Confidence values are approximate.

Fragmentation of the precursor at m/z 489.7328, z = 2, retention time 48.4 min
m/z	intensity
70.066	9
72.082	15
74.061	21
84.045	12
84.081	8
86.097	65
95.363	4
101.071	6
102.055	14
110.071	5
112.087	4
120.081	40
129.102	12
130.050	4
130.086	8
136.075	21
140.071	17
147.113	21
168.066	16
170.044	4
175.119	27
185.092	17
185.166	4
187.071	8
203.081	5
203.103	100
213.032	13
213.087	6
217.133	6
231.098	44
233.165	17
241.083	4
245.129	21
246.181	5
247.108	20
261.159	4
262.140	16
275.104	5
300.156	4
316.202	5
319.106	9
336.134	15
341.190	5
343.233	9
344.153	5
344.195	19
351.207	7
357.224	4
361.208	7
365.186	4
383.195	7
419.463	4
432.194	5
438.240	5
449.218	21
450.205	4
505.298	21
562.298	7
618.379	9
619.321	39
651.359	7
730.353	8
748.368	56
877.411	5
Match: not identified
Neutral mass: 977.451 Da

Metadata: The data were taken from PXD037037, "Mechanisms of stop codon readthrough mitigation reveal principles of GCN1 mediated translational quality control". Species in the dataset: Caenorhabditis elegans and Homo sapiens. Protein cleavage by trypsin. Instrument used: Q Exactive HF. Fragmentation used: HCD.